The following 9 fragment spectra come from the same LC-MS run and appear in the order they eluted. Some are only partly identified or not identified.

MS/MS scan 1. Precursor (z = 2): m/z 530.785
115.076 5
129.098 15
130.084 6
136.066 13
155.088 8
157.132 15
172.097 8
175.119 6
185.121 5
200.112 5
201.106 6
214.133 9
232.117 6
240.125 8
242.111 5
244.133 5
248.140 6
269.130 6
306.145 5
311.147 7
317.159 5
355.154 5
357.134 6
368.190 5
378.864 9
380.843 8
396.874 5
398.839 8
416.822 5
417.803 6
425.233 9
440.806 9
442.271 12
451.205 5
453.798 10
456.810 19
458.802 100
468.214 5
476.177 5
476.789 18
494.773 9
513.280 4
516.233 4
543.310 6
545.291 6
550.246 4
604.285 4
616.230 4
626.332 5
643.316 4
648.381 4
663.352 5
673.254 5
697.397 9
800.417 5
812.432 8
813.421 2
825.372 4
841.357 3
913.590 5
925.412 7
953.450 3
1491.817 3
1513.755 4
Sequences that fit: not identified

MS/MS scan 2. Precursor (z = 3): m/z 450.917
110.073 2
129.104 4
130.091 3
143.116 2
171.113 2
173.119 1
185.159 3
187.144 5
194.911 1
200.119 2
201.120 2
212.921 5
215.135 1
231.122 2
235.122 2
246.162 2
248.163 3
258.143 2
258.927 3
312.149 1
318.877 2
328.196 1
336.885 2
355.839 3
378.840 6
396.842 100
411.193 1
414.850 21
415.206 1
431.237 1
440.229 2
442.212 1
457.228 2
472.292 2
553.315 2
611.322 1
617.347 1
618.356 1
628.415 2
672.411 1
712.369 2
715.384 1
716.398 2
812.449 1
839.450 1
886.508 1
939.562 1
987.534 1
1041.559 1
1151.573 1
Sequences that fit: {"VLPTEVTHIDAR": "tentative, 60%"}
Peak identities: [(110.073, "Imm-H"), (611.322, "y5"), (712.369, "y6")]

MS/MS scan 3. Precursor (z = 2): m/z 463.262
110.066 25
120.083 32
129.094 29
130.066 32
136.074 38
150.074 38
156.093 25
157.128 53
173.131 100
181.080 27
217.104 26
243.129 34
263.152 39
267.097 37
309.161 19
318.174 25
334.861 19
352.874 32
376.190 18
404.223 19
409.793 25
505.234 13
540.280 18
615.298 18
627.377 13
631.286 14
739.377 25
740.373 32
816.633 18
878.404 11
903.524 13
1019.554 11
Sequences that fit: not identified

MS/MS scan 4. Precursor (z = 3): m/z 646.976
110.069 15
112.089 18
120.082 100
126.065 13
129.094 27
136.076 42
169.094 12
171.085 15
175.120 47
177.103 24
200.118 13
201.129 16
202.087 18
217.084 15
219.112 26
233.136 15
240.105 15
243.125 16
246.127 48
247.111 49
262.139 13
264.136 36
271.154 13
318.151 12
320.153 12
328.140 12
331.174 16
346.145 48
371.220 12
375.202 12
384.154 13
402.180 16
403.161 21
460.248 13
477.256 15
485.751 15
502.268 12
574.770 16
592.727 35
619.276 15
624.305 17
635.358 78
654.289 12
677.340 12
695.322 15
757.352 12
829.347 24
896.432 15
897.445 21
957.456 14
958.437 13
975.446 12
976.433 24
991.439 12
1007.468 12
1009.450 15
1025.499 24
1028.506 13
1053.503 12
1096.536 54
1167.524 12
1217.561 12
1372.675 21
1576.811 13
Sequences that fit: {"QYAGFSTAAESNAFYRR": "tentative, 50%"}
Peak identities: [(112.089, "Imm-R-NH3"), (120.082, "Imm-F"), (136.076, "Imm-Y"), (175.120, "y1"), (264.136, "a2"), (346.145, "b3-NH3"), (402.180, "b4-H2O"), (403.161, "b4-NH3"), (477.256, "y3-NH3"), (654.289, "b6"), (896.432, "y7-NH3"), (1025.499, "y8-NH3"), (1096.536, "y9-NH3"), (1372.675, "y12")]

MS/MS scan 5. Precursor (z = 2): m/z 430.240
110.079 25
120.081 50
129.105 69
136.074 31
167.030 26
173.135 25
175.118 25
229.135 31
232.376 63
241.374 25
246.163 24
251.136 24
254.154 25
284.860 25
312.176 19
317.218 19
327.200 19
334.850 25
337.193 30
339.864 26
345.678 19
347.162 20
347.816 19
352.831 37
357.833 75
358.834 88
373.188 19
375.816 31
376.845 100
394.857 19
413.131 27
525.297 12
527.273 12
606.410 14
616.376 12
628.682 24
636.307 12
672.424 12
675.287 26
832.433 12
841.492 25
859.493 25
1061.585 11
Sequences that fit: unassigned

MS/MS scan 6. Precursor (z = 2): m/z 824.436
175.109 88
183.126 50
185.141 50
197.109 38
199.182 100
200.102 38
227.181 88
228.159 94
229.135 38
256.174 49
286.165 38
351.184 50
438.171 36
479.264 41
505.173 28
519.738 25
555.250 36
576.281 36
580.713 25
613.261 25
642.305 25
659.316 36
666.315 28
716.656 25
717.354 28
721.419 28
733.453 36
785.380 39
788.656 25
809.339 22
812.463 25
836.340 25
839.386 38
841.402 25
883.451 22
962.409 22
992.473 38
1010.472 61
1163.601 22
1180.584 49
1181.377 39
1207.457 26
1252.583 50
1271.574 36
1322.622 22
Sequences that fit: {"LLVAAGIGTGEESFQR": "tentative, 50%"}
Peak identities: [(199.182, "a2"), (666.315, "y5"), (1010.472, "y9"), (1322.622, "y13")]

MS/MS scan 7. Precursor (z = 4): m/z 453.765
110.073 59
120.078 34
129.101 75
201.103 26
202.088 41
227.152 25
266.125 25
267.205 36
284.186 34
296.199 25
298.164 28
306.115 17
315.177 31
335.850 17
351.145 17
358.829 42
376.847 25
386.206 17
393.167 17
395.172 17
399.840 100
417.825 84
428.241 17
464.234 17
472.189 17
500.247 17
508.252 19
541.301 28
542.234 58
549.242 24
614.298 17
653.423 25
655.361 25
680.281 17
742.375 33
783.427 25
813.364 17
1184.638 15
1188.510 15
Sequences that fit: no confident match

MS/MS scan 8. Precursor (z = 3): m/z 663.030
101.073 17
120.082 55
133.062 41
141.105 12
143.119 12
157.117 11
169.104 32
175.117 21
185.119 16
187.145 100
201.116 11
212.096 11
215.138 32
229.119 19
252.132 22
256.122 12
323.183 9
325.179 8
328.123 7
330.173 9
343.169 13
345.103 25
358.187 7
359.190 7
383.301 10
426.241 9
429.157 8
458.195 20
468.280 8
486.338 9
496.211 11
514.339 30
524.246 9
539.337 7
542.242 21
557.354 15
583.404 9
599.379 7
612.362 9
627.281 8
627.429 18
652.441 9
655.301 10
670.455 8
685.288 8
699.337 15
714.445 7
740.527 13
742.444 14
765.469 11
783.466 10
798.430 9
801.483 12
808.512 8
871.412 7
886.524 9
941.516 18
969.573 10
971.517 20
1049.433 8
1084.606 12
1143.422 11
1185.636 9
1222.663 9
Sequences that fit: unassigned

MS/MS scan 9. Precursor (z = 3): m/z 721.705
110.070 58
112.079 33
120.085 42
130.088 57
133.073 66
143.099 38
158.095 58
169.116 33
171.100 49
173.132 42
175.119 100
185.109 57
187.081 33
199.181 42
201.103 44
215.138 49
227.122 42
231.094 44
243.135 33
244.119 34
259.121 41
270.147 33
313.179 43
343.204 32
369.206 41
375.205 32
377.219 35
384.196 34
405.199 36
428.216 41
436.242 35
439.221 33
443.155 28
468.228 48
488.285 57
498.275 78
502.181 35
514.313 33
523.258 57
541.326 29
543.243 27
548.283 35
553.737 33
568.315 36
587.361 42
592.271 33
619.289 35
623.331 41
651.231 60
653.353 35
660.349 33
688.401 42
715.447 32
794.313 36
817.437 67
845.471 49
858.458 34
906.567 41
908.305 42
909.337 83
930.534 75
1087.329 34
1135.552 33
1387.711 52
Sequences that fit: {"ILPHDDADAADVLETVLAER": "fairly confident, 90%"}
Peak identities: [(110.070, "Imm-H"), (158.095, "y1-NH3"), (175.119, "y1"), (199.181, "a2"), (375.205, "y3"), (488.285, "y4"), (587.361, "y5"), (688.401, "y6"), (817.437, "y7"), (930.534, "y8")]

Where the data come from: The sample originates from Corynebacterium glutamicum ATCC 13032. Cells disrupted by bead beating; soluble proteins digested in solution with trypsin; ultrafiltered through a 10 kDa filter; nanoLC-MS/MS shotgun (DDA) and SWATH-MS on a TripleTOF 6600. Experimental condition: strain: ATCC 13032; genotype: wild type; material: cells; medium: glucose minimal medium; time: late exponential phase; treatment: regular iron; dose: 36 µM iron. The sample was digested using trypsin. Instrument: TripleTOF 6600.